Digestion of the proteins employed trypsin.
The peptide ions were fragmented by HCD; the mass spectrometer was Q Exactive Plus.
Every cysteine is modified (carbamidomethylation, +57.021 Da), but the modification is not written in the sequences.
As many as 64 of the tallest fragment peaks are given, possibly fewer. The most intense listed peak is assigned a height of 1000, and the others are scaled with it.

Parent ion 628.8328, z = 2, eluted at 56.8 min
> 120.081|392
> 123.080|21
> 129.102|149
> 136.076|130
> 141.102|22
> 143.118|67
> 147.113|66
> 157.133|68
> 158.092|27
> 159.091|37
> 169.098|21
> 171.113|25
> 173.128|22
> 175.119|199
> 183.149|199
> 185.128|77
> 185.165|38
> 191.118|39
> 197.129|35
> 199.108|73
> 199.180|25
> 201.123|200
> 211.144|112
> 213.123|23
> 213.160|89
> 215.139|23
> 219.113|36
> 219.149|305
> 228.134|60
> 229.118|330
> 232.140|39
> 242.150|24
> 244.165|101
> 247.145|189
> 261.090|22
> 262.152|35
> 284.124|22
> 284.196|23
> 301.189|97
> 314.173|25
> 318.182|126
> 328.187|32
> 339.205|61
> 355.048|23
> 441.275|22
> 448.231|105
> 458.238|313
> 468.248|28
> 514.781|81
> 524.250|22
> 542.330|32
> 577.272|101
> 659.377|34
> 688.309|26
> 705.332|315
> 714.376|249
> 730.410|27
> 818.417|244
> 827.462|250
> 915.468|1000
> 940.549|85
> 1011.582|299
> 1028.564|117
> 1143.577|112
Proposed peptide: IDLPLQEWSR - fairly confident, 90%
Formula: C57H89N15O17
Calculated mass: 1255.6561 Da
Share of listed intensity explained: 49%
Bond coverage: 9 of 9
Explained peaks:
- y1, 175.119
- y2, 262.152
- y3, 448.231
- y4, 577.272
- y5, 705.332
- y6, 818.417
- y7, 915.468
- y7++, 458.238
- y8++, 514.781
- y9, 1143.577
- b2, 229.118
- y1-NH3, 158.092
- y5-NH3, 688.309
- a2, 201.123
- LP-CO internal, 183.149
- LP internal, 211.144
- LQ internal, 242.150
- PLQ internal, 339.205
- PLQE internal, 468.248
- imm(W), 159.091